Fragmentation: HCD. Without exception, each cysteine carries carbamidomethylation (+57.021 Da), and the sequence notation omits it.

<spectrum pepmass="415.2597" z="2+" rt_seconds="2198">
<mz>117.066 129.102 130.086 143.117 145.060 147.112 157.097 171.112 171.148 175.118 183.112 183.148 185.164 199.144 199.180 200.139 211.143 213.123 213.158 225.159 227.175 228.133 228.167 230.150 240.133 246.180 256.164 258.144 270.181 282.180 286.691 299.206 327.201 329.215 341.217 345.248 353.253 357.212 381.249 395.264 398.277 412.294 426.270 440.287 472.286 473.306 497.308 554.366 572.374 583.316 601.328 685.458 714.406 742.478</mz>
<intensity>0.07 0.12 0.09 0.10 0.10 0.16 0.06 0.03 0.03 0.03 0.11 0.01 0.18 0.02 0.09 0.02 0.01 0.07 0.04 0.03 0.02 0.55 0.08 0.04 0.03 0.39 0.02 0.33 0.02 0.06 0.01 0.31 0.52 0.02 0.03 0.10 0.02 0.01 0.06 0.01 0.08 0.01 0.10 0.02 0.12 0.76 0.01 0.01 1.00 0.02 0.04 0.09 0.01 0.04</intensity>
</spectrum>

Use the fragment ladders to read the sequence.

The neutral mass calculated from the precursor m/z 415.2597 and charge 2+ is 828.505 Da.

The y ions, taken from the C-terminus, build up from water plus a proton (19.018):
y1 147.112: +128.094 = K
y2 246.180: +99.068 = V
y3 345.248: +99.068 = V
y 473.306: +128.058 = a gap that could be Q, or A + G
y 572.374: +99.068 = V
y 685.458: +113.084 = L/I
y 742.478: +57.020 = G
Gap from the last y ion to MH+: 87.03 = S

b ladder from the N-terminus, baseline proton = 1.007:
b2 145.060: +144.053 = a gap that could be G + S
b3 258.144: +113.084 = L/I
b4 357.212: +99.068 = V

These singly charged ions give only part of the sequence: SGLV<gap 128.058>VVK. Each L may be isoleucine.

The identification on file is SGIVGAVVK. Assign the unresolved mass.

The gap of 128.058 is GA, calculated 128.059.
The peptide's calculated mass is 828.507 Da.

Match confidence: confident, 99%
Explained peaks: 572.374 y6, 473.306 y5, 228.133 internal VGA, 327.201 internal GIVG, 246.180 y2, 258.144 b3, 185.164 internal IV-CO, 147.112 y1, 129.102 y1-H2O, 145.060 b2, 345.248 y3, 143.117 internal GI-CO, 130.086 y1-NH3, 685.458 y7, 398.277 y4-H2O, 117.066 a2, 157.097 internal VG, 213.158 internal IV, 230.150 a3, 742.478 y8, 171.112 internal GI, 341.217 internal IVGA, 240.133 b3-H2O, 171.148 internal VV-CO, 329.215 a4, 199.144 internal VV, 270.181 internal GIV, 357.212 b4, 286.691 y6++